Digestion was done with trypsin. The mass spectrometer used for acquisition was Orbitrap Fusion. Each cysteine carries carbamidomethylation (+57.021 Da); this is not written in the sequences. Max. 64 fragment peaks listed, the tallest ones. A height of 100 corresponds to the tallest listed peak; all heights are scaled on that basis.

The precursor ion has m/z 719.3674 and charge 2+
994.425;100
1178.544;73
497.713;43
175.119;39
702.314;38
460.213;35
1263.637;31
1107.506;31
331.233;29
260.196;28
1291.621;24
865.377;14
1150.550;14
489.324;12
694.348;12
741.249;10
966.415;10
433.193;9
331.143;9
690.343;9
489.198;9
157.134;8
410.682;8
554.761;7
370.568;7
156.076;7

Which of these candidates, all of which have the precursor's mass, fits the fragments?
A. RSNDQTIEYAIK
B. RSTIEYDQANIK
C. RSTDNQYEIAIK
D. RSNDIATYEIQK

C, RSTDNQYEIAIK.

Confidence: 99%
Ion assignments: 260.20 y2+, 331.23 y3+, 433.19 b7++, 460.21 b4+, 489.20 b8-NH3++, 497.71 b8++, 702.31 b6+, 865.38 b7+, 994.43 b8+, 1107.51 b9+, 1150.55 a10+, 1178.54 b10+, 1263.64 a11+, 1291.62 b11+